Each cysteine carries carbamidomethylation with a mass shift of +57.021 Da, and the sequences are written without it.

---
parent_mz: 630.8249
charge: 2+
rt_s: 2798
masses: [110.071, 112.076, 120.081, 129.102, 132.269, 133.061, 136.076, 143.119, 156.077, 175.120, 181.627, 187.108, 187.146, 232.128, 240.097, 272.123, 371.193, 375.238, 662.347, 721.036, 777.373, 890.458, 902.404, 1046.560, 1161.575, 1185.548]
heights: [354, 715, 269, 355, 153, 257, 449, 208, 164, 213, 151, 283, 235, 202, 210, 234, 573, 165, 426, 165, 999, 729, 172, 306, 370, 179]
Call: VDK(+27.99)LDASESLR
Certainty: 85%
Alternative assignments: nothing close
Modified residues: formylation on K3; Chemical formula: C52H89N15O21; Calculated mass: 1259.6357 Da; Explained intensity: 47%; Bond coverage: 6 of 10; Protein's organism: Homo sapiens; Order taken from the database: D2-K3, A6-E8, S9-L10
Explained peaks:
175.120: y1
187.108: a2
272.123: internal DK(+27.99)
371.193: b3
375.238: y3
662.347: y6
777.373: y7
890.458: y8
1161.575: y10

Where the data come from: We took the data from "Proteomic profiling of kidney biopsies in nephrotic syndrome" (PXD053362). Origin (species): Homo sapiens. Experimental condition: material: laser-microdissected kidney biopsy tissue (FFPE); clinical group: idiopathic nephrotic syndrome. The digesting enzyme was trypsin. Setup: Orbitrap Exploris 480, HCD.